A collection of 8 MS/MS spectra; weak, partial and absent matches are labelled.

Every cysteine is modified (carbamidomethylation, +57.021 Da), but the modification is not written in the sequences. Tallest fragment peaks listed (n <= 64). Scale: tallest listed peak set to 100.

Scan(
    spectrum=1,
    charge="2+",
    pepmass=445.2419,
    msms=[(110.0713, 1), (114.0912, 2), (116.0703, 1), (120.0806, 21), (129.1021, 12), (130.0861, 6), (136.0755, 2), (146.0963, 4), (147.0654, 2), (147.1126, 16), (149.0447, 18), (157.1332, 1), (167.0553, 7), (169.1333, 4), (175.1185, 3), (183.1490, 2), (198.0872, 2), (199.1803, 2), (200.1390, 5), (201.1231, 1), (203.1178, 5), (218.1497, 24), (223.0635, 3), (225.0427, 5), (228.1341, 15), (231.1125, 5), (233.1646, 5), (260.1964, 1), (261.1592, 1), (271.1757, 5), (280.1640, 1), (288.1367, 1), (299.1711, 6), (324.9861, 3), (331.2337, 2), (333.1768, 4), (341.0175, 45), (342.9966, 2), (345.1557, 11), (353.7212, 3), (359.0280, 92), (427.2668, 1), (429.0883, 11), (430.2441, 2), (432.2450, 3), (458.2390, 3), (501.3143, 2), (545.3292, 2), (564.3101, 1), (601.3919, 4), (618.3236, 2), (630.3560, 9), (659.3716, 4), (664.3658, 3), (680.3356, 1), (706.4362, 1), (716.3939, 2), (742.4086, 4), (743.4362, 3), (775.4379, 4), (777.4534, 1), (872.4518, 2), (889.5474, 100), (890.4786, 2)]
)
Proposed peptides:
#1 [Delta:H(2)C(2)]-FGNLVDAK | 90%
Monoisotopic mass: 888.4705 Da | Mass error: -1.4 ppm | Neutral mass: 888.469 Da | Order taken from the database: none
Peak annotations: 120.0806: imm. F | 129.1021: y(1)-H2O | 130.0861: y(1)-NH3 | 146.0963: a(1) | 147.1126: y(1) | 200.1390: y(2)-H2O | 201.1231: y(2)-NH3 | 203.1178: a(2) | 218.1497: y(2) | 231.1125: b(2) | 333.1768: y(3) | 345.1557: b(3) | 430.2441: a(4) | 432.2450: y(4) | 458.2390: b(4) | 545.3292: y(5) | 659.3716: y(6) | 716.3939: y(7)

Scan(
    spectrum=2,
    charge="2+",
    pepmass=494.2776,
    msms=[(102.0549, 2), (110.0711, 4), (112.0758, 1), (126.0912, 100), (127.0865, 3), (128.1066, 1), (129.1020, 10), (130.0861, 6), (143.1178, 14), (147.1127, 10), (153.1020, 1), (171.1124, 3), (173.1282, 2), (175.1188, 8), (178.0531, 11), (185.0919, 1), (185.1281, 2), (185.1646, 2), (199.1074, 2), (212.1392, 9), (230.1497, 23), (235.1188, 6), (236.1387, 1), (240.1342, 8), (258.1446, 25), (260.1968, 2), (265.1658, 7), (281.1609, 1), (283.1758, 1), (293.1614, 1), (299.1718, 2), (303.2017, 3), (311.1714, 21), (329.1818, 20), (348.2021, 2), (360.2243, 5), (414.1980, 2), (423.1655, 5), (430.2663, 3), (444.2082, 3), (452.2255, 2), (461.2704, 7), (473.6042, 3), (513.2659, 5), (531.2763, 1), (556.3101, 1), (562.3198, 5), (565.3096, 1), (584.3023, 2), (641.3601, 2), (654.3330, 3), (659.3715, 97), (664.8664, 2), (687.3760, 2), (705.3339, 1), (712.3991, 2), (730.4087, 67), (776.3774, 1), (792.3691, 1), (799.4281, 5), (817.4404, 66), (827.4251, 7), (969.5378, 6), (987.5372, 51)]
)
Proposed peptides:
#1 K[Acetyl]SAPTTGGVK | 75%
#2 [Acetyl]-KSAPTTGGVK | 15%
Too few site-determining ions to place the modification firmly.
Neutral mass: 986.541 Da
Peak annotations (first sequence): 126.0912: imm. K(ac)-NH3 | 129.1020: y(1)-H2O | 130.0861: y(1)-NH3 | 143.1178: a(1) | 147.1127: y(1) | 171.1124: int PT-CO | 199.1074: int PT | 230.1497: a(2) | 240.1342: b(2)-H2O | 258.1446: b(2) | 303.2017: y(3) | 311.1714: b(3)-H2O | 329.1818: b(3) | 360.2243: y(4) | 414.1980: int PTTGG | 461.2704: y(5) | 513.2659: int PTTGGV | 562.3198: y(6) | 641.3601: y(7)-H2O | 659.3715: y(7) | 712.3991: y(8)-H2O | 730.4087: y(8) | 799.4281: y(9)-H2O | 817.4404: y(9)

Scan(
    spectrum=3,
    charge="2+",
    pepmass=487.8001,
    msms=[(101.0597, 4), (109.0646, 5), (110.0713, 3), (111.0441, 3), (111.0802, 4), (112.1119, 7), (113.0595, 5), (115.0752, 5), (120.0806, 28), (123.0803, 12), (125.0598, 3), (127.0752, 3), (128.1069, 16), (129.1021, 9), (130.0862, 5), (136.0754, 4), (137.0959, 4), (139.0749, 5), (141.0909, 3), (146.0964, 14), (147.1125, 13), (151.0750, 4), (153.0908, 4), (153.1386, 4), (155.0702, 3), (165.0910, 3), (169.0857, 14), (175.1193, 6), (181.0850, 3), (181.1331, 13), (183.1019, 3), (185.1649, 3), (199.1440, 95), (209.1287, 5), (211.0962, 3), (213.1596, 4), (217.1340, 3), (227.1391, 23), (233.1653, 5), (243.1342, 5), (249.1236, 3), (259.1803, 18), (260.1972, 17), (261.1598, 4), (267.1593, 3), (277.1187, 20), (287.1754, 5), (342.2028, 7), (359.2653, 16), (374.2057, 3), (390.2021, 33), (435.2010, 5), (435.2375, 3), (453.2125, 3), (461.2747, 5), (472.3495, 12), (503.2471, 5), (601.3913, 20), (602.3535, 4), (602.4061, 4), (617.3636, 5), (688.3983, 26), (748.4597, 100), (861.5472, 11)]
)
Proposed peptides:
#1 [Acetyl]-ALFEIVLK | 85%
Chemical formula: C48H79N9O12 | Monoisotopic mass: 973.5848 Da | Mass error: +0.8 ppm | Neutral mass: 973.586 Da | Order taken from the database: none
Peak annotations: 120.0806: imm. F | 129.1021: y(1)-H2O | 130.0862: y(1)-NH3 | 147.1125: y(1) | 185.1649: int IV-CO | 199.1440: a(2) | 209.1287: b(2)-H2O | 213.1596: int IV | 227.1391: b(2) | 233.1653: int LF-CO | 243.1342: int EI | 249.1236: int FE-CO | 260.1972: y(2) | 261.1598: int LF | 277.1187: int FE | 342.2028: int EIV | 359.2653: y(3) | 374.2057: b(3) | 390.2021: int LFE | 472.3495: y(4) | 503.2471: b(4) | 601.3913: y(5) | 748.4597: y(6) | 861.5472: y(7)

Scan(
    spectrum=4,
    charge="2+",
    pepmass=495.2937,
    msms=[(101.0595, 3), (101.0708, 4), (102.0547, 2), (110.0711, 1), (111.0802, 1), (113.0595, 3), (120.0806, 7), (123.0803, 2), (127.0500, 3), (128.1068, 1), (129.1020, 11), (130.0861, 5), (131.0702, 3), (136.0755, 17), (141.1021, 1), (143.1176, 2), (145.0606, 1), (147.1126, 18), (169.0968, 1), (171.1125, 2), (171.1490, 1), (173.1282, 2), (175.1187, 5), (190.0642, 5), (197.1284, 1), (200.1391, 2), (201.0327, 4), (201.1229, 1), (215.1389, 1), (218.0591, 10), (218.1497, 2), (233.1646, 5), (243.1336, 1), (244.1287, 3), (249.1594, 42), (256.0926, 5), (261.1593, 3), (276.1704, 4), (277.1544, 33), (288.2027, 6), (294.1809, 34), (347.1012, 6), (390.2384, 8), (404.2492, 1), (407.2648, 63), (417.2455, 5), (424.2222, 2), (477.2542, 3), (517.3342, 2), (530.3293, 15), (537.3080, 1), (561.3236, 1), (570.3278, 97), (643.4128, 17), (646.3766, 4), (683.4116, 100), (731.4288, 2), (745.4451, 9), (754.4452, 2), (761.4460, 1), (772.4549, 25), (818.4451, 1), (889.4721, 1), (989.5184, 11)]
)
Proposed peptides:
#1 SGVVELGSLK picked at isotope +1 | 80%
Neutral mass: 988.573 Da (M+1 peak)
Peak annotations: 102.0547: imm. E | 127.0500: b(2)-H2O | 129.1020: y(1)-H2O | 130.0861: y(1)-NH3 | 145.0606: b(2) | 147.1126: y(1) | 244.1287: b(3) | 404.2492: y(4) | 517.3342: y(5) | 646.3766: y(6) | 745.4451: y(7)

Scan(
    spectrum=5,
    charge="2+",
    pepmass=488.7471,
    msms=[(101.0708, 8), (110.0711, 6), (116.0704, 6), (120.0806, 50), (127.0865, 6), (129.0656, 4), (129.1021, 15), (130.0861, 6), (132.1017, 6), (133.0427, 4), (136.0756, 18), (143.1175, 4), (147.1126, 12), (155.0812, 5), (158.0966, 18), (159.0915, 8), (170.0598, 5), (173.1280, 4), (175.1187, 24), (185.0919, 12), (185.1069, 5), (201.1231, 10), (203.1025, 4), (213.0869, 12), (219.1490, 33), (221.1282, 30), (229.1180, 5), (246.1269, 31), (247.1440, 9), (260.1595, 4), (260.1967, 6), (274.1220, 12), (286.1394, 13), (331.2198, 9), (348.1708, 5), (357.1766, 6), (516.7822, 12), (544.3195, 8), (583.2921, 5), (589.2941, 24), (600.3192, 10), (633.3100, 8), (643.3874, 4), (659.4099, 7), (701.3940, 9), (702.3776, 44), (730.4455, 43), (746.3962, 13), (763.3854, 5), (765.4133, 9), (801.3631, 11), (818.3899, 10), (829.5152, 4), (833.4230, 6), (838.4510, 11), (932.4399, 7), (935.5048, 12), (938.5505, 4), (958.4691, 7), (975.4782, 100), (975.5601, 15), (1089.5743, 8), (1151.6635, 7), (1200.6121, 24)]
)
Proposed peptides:
#1 CLLGEEVR picked at isotope +1 | 30%
Neutral mass: 975.480 Da (M+1 peak)
Peak annotations: 133.0427: a(1) | 175.1187: y(1) | 246.1269: a(2) | 274.1220: b(2) | 589.2941: y(5) | 702.3776: y(6)

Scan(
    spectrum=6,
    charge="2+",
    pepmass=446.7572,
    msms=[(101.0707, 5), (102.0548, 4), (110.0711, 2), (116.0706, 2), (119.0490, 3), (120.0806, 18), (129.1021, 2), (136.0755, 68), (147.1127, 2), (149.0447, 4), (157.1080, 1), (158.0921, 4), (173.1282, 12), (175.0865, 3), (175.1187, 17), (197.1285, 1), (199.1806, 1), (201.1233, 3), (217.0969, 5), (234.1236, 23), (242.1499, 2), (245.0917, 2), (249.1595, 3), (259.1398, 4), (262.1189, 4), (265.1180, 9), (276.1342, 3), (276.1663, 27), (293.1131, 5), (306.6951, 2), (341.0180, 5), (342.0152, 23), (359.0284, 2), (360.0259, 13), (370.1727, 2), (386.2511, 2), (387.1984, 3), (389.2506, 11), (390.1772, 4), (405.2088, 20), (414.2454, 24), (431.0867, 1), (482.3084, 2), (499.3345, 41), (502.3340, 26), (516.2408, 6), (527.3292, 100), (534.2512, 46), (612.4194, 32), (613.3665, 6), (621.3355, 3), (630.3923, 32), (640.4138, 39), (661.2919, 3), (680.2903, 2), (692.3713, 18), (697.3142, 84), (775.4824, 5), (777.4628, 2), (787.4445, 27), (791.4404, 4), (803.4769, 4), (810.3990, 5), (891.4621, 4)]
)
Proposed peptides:
#1 NFQILTR picked at isotope +1 | 99%
Chemical formula: C40H66N12O11 | Monoisotopic mass: 890.4974 Da | Neutral mass: 891.500 Da (M+1 peak) | Order taken from the database: none
Peak annotations: 101.0707: imm. Q | 120.0806: imm. F | 157.1080: y(1)-H2O | 158.0921: y(1)-NH3 | 175.1187: y(1) | 234.1236: a(2) | 245.0917: b(2)-NH3 | 259.1398: y(2)-NH3 | 262.1189: b(2) | 276.1663: y(2) | 306.6951: y(5)-H2O^2 | 389.2506: y(3) | 390.1772: b(3) | 502.3340: y(4) | 613.3665: y(5)-NH3 | 630.3923: y(5) | 777.4628: y(6)

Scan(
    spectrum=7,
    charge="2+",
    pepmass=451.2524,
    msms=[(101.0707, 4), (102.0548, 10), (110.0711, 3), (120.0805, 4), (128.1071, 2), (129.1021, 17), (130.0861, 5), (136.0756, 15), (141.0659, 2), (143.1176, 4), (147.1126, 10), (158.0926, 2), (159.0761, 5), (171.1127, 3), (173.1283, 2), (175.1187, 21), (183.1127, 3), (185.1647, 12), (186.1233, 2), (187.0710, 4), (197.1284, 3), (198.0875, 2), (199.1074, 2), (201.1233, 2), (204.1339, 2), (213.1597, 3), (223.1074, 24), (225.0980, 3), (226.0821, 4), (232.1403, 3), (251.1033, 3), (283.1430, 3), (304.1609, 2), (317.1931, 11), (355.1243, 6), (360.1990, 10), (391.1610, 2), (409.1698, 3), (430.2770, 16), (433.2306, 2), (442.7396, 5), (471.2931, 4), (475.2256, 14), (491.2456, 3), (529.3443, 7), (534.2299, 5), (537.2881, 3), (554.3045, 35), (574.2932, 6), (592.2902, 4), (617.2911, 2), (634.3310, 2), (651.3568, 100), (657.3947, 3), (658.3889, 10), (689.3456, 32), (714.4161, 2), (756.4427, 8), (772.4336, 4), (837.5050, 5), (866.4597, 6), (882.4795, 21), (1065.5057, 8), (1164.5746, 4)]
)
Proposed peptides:
#1 QNEVIAAR picked at isotope +1 | 99%
Chemical formula: C37H65N13O13 | Monoisotopic mass: 899.4825 Da | Neutral mass: 900.490 Da (M+1 peak) | Order taken from the database: none
Peak annotations: 101.0707: a(1) | 102.0548: imm. E | 158.0926: y(1)-NH3 | 175.1187: y(1) | 225.0980: b(2)-H2O | 226.0821: b(2)-NH3 | 317.1931: y(3) | 355.1243: b(3)-NH3 | 430.2770: y(4) | 529.3443: y(5) | 658.3889: y(6) | 772.4336: y(7)

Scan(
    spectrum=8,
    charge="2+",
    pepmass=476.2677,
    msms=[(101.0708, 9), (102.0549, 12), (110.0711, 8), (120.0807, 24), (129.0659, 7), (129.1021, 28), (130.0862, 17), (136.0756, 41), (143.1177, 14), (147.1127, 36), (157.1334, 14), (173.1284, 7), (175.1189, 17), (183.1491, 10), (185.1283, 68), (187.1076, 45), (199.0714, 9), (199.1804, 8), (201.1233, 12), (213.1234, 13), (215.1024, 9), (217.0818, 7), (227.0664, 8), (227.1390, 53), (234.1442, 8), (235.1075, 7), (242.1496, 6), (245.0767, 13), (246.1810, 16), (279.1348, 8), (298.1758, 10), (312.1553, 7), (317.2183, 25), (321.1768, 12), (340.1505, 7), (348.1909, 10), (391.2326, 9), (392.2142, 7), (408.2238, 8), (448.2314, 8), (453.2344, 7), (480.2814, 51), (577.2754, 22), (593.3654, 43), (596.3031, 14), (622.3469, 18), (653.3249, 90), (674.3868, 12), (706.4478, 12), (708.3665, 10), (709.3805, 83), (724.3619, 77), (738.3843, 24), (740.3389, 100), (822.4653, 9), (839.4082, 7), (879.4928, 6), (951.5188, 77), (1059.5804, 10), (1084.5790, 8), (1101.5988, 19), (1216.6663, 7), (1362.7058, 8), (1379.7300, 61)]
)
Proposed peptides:
#1 AGISTLNFK picked at isotope +1 | 90%
Chemical formula: C43H71N11O13 | Monoisotopic mass: 949.5233 Da | Source protein: DNA-directed RNA polymerase subunit beta'' (rpoC2, Q3C1G9) | Neutral mass: 950.521 Da (M+1 peak) | Order taken from the database: S4-L6, N7-F8
Peak annotations: 101.0708: a(2) | 120.0807: imm. F | 129.0659: b(2) | 129.1021: y(1)-H2O | 130.0862: y(1)-NH3 | 147.1127: y(1) | 242.1496: b(3) | 408.2238: y(3) | 709.3805: y(6) | 822.4653: y(7) | 879.4928: y(8)
Probably mixed in: EDILYAVK/2 at m/z 475.76, with 245.0767: b(2) | 246.1810: y(2) | 317.2183: y(3) | 480.2814: y(4) | 593.3654: y(5) | 706.4478: y(6)

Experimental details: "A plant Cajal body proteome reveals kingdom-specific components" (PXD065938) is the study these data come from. The sample was taken from Nicotiana benthamiana. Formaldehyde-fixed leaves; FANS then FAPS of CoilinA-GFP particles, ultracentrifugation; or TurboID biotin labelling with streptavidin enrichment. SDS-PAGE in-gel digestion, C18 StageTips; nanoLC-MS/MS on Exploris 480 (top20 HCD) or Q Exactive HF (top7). Proteins were cut into peptides with trypsin. Fragments with a clear isotope pattern were recalculated as singly charged ions.